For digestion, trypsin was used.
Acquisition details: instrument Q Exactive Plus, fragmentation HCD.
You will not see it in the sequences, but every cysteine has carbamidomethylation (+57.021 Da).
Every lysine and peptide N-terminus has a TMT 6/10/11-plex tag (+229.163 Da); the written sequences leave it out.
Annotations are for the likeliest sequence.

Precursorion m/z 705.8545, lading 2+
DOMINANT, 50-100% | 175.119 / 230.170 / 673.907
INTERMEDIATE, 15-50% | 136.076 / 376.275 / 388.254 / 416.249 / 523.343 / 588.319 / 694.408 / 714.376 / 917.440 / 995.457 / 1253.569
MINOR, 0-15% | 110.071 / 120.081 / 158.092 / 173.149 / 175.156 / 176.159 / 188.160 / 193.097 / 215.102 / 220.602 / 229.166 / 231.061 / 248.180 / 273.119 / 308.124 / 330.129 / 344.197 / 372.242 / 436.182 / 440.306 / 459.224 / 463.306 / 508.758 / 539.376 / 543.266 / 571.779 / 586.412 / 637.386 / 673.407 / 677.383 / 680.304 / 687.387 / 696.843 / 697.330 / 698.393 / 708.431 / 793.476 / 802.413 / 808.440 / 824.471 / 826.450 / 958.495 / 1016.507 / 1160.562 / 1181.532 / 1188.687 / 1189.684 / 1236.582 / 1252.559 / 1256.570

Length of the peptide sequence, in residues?
9 residues long.

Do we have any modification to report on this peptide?
No, none to report.

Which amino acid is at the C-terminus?
Arginine, i.e. R.

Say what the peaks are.
175.119	y(1)
697.330	y(5)
995.457	y(8)
416.249	b(1)
714.376	b(4)
958.495	b(6)
1236.582	b(8)
158.092	y(1)-NH3
273.119	y(2)-NH3
436.182	y(3)-NH3
680.304	y(5)-NH3
388.254	a(1)
696.843	p-H2O++
120.081	imm. F
136.076	imm. Y
230.170	cleaved tag

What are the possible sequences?
#1 WPSNPFYDR	very strong, 98%